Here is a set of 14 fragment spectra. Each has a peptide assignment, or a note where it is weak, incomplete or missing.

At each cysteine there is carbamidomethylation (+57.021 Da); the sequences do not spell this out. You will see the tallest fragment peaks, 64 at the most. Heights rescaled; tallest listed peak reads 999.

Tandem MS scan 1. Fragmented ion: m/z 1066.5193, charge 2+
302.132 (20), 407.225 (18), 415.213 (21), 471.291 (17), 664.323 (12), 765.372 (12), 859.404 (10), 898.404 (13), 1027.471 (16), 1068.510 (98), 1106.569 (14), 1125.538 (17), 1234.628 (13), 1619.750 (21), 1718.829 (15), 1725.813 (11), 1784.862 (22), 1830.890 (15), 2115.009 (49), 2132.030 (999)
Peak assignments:
302.132	b(3)
407.225	y(3)
415.213	b(4)
664.323	y(5)
765.372	y(6)
859.404	y(14)^2+
898.404	b(8)
1106.569	y(9)
1125.538	b(10)
1234.628	y(10)
1725.813	b(15)
1830.890	y(15)
What it could be:
- TAELVCSHQVELTQEYPK (prob. 90%)
Bonds covered: 8 of 17
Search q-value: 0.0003
Neutral mass: 2131.024 Da

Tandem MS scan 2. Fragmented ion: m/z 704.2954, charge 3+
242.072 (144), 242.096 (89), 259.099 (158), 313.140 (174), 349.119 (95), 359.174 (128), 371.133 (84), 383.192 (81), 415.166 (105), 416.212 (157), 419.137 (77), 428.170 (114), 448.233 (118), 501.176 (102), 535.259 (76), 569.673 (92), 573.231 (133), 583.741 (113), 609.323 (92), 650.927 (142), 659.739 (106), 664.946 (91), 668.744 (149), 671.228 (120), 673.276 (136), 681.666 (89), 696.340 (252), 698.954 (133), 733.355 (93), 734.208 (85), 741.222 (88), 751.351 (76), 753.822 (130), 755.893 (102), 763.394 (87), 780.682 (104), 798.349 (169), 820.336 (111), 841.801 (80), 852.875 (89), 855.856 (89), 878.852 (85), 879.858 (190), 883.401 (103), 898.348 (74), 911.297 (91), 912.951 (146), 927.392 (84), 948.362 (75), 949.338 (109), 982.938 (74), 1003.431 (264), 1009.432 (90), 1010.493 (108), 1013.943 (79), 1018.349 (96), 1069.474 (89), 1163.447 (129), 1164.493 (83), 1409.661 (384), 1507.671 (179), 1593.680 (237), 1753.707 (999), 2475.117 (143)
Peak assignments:
242.072	b(3)-NH3
259.099	b(3)
501.176	b(5)-NH3
696.340	y(5)
753.822	y(11)^2+
1003.431	y(7)
1163.447	y(8)
1593.680	y(12)
1753.707	y(13)
What it could be:
- GNSVCSTELCCFKCNFK (prob. 90%)
Bonds covered: 7 of 16
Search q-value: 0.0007
Neutral mass: 2109.864 Da

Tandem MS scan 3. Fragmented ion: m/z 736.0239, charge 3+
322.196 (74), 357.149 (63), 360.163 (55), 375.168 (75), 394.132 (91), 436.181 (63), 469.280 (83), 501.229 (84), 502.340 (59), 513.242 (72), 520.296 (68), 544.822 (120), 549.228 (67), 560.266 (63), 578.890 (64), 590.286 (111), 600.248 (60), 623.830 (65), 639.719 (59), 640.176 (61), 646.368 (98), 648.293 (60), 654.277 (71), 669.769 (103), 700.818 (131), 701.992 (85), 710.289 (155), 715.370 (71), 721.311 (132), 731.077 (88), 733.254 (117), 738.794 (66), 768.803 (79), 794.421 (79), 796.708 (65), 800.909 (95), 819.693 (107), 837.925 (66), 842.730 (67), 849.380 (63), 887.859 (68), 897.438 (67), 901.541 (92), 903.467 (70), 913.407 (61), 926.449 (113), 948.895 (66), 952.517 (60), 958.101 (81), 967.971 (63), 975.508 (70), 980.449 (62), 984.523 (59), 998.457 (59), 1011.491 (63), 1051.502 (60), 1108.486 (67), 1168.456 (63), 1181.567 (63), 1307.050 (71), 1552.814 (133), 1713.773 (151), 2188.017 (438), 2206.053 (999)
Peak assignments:
375.168	a(3)
654.277	b(5)
710.289	b(12)^2+
901.541	y(8)
1168.456	b(10)
1552.814	y(14)
What it could be:
- ECINHGDLNDHNILVDLSK (prob. 60%)
- something unlisted (prob. 40%)
Neutral mass: 2205.050 Da

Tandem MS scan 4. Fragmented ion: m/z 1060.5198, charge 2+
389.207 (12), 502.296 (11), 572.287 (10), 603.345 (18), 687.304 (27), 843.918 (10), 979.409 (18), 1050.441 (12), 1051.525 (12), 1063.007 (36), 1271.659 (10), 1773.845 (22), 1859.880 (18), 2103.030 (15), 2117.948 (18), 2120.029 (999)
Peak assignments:
389.207	y(4)
502.296	y(5)
572.287	b(5)
603.345	y(6)
687.304	b(6)
979.409	b(8)
1050.441	b(9)
1051.525	prec-H2O^2+
1859.880	b(17)
2120.029	prec
What it could be:
- LFSSHDYEAPQEITLGANK (prob. 90%)
Bonds covered: 8 of 18
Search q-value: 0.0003
Neutral mass: 2119.025 Da

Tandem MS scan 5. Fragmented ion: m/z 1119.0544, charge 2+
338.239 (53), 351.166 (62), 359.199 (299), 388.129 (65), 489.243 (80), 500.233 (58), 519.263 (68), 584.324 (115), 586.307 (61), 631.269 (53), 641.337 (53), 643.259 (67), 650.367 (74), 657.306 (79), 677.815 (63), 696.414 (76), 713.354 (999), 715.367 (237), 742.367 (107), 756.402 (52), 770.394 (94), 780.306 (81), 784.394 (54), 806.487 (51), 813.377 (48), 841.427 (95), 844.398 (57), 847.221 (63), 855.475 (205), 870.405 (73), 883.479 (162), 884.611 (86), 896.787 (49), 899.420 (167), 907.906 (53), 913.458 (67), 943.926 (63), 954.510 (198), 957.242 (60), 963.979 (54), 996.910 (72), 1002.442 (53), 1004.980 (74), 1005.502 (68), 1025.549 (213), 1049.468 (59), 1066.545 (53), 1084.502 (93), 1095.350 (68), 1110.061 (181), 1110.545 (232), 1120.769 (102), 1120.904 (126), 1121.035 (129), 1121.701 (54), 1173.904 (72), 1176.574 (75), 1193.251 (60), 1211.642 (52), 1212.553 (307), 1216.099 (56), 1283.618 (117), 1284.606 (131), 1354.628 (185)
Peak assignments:
359.199	y(3)
584.324	b(5)
677.815	y(14)^2+
713.354	y(6)
770.394	b(7)
855.475	a(8)
883.479	b(8)
899.420	y(8)
954.510	b(9)
1025.549	b(10)
1084.502	y(10)
1110.061	prec-H2O^2+
1110.545	prec-NH3^2+
1212.553	y(12)
1283.618	y(13)
1354.628	y(14)
What it could be:
- VLLEEEGLAAGAGQGEPQEPSR (prob. 90%)
Bonds covered: 9 of 21
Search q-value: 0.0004
Neutral mass: 2236.094 Da

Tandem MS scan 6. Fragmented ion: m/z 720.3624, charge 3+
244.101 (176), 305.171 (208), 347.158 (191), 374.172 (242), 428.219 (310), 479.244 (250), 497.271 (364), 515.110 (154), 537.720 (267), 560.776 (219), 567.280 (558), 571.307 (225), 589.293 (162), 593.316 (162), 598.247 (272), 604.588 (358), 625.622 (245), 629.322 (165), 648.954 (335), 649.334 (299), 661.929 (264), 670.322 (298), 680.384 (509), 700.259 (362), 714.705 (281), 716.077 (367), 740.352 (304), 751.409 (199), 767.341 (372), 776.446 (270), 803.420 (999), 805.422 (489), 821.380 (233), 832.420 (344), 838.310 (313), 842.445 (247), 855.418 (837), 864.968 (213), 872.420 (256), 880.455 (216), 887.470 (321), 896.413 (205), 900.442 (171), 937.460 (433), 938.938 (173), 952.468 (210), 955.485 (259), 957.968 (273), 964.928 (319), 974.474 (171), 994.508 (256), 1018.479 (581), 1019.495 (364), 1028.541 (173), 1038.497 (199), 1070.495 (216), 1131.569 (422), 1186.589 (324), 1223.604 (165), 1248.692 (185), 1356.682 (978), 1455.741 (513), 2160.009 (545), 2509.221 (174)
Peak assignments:
428.219	y(7)^2+
479.244	b(4)
571.307	b(10)^2+
629.322	y(5)
670.322	y(11)-NH3^2+
714.705	prec-NH3^3+
740.352	y(6)-H2O
803.420	b(7)
832.420	y(14)-NH3^2+
855.418	y(7)
1018.479	y(8)
1028.541	b(9)
1131.569	y(9)
1356.682	y(11)
1455.741	y(12)
What it could be:
- HMPIPQVPQIYPEEVPER (prob. 90%)
Bonds covered: 7 of 17
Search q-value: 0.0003
Neutral mass: 2158.065 Da

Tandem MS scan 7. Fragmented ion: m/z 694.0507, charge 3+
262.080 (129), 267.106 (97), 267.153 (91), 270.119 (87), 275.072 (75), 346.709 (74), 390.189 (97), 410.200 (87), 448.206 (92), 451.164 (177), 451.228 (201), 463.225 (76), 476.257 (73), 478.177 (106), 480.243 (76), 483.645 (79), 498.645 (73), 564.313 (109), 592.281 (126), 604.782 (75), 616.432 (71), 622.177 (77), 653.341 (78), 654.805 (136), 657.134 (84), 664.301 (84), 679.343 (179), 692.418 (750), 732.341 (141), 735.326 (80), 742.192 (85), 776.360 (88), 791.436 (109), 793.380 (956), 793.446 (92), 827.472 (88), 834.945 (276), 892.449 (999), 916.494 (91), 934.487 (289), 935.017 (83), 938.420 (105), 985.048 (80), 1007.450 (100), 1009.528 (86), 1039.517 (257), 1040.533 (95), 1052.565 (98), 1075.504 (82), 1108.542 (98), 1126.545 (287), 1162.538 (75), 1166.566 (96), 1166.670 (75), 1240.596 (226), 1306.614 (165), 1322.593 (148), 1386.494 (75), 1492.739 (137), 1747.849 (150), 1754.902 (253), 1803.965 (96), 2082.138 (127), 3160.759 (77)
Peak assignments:
346.709	y(6)^2+
692.418	y(6)
934.487	y(16)^2+
1052.565	y(9)
1754.902	y(15)
What it could be:
- IVLSNMEKLCSIPIHGIR (prob. 60%)
- something unlisted (prob. 40%)
Neutral mass: 2079.130 Da

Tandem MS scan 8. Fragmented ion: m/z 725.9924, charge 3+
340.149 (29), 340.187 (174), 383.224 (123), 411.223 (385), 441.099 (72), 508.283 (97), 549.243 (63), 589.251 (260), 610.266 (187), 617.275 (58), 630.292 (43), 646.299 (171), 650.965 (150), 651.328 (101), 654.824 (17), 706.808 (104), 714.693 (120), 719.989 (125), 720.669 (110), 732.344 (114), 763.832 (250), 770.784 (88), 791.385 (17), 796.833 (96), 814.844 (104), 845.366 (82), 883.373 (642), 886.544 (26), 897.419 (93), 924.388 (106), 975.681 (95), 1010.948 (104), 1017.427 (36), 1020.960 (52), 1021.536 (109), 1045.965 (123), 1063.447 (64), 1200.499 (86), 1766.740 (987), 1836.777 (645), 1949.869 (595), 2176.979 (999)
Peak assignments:
340.187	b(3)
610.266	y(13)^2+
719.989	prec-H2O^3+
1836.777	y(19)
1949.869	y(20)
What it could be:
- EPLLSSSENGTGGAEM(ox)APADAR (prob. 45%)
- TLNPGHFSSPTNNCTENSVV picked at isotope +1 (prob. 15%)
- something unlisted (prob. 40%)
The fragments do not clearly separate these candidates.
Neutral mass: 2174.955 Da

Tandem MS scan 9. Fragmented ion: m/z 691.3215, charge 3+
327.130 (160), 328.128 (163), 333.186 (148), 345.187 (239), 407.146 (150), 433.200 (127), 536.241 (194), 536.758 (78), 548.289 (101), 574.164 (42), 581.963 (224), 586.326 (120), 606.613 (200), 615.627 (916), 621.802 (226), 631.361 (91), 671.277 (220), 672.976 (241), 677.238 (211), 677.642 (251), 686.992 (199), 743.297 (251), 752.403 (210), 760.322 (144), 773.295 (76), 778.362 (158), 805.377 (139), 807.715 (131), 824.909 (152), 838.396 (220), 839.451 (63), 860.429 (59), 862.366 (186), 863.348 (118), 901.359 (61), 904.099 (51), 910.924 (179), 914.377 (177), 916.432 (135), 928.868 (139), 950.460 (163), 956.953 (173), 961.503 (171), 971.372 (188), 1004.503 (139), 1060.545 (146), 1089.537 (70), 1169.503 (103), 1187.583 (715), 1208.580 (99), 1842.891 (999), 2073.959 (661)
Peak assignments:
327.130	b(3)
536.758	y(9)-NH3^2+
752.403	y(6)
773.295	b(8)
839.451	y(7)
1089.537	y(9)
1842.891	y(17)
What it could be:
- DNPAGCTGLPSYSEHPTLR (prob. 90%)
Bonds covered: 6 of 18
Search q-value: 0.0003
Neutral mass: 2070.943 Da

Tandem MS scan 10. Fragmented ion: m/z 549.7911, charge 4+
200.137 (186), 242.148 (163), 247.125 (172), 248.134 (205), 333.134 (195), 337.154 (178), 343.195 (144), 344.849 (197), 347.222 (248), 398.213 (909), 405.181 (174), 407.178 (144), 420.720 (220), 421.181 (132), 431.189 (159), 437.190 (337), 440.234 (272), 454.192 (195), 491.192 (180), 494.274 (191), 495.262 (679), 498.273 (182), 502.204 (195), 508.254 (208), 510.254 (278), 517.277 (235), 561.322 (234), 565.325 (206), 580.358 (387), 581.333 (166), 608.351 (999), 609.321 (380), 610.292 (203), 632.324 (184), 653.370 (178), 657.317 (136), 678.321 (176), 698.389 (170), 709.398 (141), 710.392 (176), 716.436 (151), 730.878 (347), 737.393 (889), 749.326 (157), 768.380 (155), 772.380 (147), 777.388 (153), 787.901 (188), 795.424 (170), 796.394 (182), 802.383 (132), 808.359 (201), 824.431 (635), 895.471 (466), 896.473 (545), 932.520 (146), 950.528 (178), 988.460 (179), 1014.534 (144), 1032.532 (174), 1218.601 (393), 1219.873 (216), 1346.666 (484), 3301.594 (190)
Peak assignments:
242.148	int LGA
248.134	b(5)^2+
344.849	y(9)^3+
398.213	b(4)
495.262	b(5)
508.254	y(9)-NH3^2+
580.358	a(6)
608.351	b(6)
709.398	a(7)
737.393	b(7)
824.431	y(7)
895.471	y(8)
1014.534	y(9)-H2O
1032.532	y(9)
1218.601	y(10)
1346.666	y(12)
What it could be:
- RPSGPIELGAWHAQHSVTPR (prob. 90%)
Bonds covered: 9 of 19
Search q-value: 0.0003
Neutral mass: 2195.135 Da

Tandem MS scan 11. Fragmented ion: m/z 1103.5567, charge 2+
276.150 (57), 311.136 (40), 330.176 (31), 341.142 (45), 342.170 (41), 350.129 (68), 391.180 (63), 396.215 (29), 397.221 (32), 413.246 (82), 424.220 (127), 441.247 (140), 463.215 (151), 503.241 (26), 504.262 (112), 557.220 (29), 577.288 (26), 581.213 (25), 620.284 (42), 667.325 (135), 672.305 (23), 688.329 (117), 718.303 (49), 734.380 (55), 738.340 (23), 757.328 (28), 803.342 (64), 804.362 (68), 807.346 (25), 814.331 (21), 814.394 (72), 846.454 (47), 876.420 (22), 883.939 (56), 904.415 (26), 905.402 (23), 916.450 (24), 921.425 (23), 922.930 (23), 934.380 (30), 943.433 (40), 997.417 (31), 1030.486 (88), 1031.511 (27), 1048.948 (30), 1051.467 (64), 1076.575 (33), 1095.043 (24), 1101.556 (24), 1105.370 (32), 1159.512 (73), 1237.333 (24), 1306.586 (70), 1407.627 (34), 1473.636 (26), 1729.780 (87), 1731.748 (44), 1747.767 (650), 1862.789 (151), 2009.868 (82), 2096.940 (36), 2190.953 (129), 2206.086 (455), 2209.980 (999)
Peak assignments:
424.220	b(5)-NH3
441.247	b(5)
620.284	y(5)
734.380	b(8)-H2O
846.454	y(7)
1076.575	y(9)
1095.043	prec-NH3^2+
What it could be:
- GLGNVPDVYSQVMLLETENK (prob. 60%)
- something unlisted (prob. 40%)
Neutral mass: 2205.099 Da

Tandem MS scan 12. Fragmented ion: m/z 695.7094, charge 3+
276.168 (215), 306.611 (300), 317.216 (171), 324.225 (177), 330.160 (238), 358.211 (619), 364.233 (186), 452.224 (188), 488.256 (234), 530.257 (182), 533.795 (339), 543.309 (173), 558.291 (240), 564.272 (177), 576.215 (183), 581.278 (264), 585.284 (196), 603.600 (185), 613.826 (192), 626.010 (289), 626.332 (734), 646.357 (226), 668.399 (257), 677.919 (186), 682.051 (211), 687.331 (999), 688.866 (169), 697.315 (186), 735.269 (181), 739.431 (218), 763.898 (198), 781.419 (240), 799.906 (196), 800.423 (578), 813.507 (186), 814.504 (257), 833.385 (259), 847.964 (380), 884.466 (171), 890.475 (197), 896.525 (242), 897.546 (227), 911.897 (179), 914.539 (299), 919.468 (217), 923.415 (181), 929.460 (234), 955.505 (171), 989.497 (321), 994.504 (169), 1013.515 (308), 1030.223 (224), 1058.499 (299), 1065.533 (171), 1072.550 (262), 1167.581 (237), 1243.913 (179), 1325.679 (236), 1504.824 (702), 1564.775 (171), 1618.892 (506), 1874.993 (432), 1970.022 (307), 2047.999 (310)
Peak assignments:
358.211	y(3)
488.256	int FKPD
558.291	y(5)
687.331	y(6)
800.423	y(7)
896.525	b(8)-H2O
914.539	b(8)
929.460	y(8)
1058.499	y(9)
What it could be:
- LVFKPDLTLEEIEAENPK (prob. 90%)
Bonds covered: 7 of 17
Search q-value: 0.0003
Neutral mass: 2084.106 Da

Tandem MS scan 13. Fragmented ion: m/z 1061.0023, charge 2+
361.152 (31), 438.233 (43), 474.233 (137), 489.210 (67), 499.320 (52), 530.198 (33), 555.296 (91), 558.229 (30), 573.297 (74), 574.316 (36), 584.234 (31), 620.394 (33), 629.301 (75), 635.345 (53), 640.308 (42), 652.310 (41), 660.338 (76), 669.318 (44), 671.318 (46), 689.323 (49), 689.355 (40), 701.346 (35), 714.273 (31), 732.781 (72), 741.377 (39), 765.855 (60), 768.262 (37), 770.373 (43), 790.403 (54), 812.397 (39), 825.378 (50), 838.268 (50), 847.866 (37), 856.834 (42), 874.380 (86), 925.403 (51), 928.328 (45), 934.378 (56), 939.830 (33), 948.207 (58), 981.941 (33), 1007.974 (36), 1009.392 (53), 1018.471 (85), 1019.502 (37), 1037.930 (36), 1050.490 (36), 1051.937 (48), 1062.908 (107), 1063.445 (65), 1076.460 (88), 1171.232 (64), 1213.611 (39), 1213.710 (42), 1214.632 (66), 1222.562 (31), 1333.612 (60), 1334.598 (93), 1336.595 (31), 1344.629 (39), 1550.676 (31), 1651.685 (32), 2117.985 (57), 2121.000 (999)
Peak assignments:
361.152	b(3)
474.233	b(4)
555.296	b(5)-H2O
573.297	b(5)
660.338	b(6)
689.355	y(7)
765.855	y(15)-H2O^2+
770.373	b(7)-H2O
790.403	y(8)
1333.612	y(13)
What it could be:
- CSLIVSQPMGEETGNNTGVK (prob. 90%)
Bonds covered: 7 of 19
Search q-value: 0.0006
Neutral mass: 2119.990 Da

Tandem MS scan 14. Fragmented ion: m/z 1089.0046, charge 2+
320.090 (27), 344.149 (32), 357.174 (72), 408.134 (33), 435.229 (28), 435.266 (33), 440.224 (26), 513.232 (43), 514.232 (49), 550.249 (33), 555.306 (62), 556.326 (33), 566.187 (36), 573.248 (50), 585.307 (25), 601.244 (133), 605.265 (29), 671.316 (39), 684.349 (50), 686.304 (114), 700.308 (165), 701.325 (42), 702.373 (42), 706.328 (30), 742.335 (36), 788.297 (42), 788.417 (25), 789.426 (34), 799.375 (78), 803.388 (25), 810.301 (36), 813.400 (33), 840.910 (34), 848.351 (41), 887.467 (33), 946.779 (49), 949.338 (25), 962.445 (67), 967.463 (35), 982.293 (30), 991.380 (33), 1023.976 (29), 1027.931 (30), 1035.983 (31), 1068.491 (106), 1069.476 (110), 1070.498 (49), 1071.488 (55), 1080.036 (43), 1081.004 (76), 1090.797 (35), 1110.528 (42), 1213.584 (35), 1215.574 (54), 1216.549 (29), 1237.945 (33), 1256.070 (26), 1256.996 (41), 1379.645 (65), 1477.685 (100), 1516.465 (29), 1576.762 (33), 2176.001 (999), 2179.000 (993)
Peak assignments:
344.149	b(3)
573.248	a(5)
601.244	b(5)
686.304	y(6)
700.308	b(6)
799.375	b(7)
962.445	b(8)
1068.491	y(10)
1215.574	y(11)
1477.685	y(13)
1576.762	y(14)
What it could be:
- DEVQEVVYFPAVDHDAESK (prob. 90%)
Bonds covered: 7 of 18
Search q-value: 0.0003
Neutral mass: 2175.995 Da

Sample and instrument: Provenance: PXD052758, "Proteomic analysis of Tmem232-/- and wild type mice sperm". The sample comes from Mus musculus. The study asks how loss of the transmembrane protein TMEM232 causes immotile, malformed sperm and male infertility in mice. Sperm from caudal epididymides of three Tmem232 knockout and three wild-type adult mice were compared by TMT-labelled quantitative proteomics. Proteins were proteolysed with trypsin. The instrument in this experiment was timsTOF Pro. The software merged each recognised isotope cluster into one peak at charge 1.